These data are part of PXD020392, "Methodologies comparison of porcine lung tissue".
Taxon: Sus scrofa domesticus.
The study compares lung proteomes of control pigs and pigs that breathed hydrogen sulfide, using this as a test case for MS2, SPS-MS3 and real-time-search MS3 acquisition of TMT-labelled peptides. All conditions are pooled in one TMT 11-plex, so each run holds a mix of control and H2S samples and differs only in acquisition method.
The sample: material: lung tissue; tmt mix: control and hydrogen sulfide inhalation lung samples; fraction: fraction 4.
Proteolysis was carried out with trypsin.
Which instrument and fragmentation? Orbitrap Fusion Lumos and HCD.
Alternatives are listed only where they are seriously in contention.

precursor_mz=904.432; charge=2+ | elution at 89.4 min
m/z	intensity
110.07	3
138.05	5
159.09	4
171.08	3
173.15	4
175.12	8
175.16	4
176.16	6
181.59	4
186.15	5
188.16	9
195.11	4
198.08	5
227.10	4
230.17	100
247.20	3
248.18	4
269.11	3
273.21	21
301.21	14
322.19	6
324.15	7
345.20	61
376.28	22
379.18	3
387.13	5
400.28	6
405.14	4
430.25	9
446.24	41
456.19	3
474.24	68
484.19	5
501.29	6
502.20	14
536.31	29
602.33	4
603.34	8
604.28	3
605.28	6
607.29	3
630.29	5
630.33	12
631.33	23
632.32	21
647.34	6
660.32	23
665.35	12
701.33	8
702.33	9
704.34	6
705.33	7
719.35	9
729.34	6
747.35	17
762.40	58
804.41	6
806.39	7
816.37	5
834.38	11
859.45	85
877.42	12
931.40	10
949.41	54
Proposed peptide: (+229.16)-DEWSSDPPEC(+57.02)K(+229.16) (prob. 0.99)
Formula: C72[13C]8H120N16[15N]2O27S
Theoretical neutral mass: 1806.8500 Da
Bond coverage: 10 of 10
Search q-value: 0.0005
Precursor neutral mass: 1806.849 Da
Order taken from the database: none
Peaks accounted for: y1 = 376.28, y2 = 536.31, y3 = 665.35, y4 = 762.40, y5 = 859.45, b1 = 345.20, b2 = 474.24, b3 = 660.32, b4 = 747.35, b5 = 834.38, b6 = 949.41, y3-H2O = 647.34, b4-H2O = 729.34, b5-H2O = 816.37, b6-H2O = 931.40, a2 = 446.24, a3 = 632.32, a4 = 719.35, a5 = 806.39, int(PP) = 195.11, int(PE) = 227.10, int(PPE) = 324.15, int(PEC(+57.02)) = 387.13, int(PPEC(+57.02)) = 484.19, imm. W = 159.09, tag ion = 230.17